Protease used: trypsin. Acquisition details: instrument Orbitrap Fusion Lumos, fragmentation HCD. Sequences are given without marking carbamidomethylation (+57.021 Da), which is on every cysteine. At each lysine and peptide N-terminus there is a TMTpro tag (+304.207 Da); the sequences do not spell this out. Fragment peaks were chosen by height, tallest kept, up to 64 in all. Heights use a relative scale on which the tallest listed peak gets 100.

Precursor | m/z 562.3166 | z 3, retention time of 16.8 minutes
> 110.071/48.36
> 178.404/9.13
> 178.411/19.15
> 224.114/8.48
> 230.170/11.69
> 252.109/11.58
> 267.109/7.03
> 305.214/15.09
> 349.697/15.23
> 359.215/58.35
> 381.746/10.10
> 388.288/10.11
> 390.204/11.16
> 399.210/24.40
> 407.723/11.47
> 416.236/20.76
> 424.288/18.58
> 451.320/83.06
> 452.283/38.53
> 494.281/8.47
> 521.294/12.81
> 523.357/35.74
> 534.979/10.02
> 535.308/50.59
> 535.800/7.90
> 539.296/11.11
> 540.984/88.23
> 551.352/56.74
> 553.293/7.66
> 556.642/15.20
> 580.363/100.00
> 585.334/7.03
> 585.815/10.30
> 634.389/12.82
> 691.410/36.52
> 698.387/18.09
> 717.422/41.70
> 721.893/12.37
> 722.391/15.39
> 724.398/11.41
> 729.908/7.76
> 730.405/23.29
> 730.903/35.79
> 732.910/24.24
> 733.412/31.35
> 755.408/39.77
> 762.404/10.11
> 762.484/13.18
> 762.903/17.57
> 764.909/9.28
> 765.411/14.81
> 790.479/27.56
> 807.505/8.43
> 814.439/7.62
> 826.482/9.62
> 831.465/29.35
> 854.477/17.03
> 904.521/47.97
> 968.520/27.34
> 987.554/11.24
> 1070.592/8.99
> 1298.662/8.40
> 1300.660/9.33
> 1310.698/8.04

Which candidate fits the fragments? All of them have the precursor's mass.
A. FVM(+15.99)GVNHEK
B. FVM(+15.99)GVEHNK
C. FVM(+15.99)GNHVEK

A = FVM(+15.99)GVNHEK. The matched b and y ions number 15 for A, 10 for B and 9 for C.

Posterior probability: 99%
What each peak is:
110.071 H immonium
224.114 int(NH-CO)
252.109 int(NH)
267.109 int(HE)
305.214 whole tag
359.215 y(3) 2+
407.723 y(4)-NH3 2+
416.236 y(4) 2+
424.288 a(1)
451.320 y(1)
452.283 b(1)
494.281 y(6) 2+
523.357 a(2)
540.984 prec-CH4SO 3+
551.352 b(2)
553.293 b(7) 2+
556.642 prec-NH3 3+
580.363 y(2)
634.389 b(3)-CH4SO
691.410 b(4)-CH4SO
698.387 b(3)
717.422 y(3)
755.408 b(4)
790.479 b(5)-CH4SO
814.439 y(4)-NH3
826.482 a(5)
831.465 y(4)
854.477 b(5)
904.521 b(6)-CH4SO
968.520 b(6)
987.554 y(6)
1070.592 y(7)-CH4SO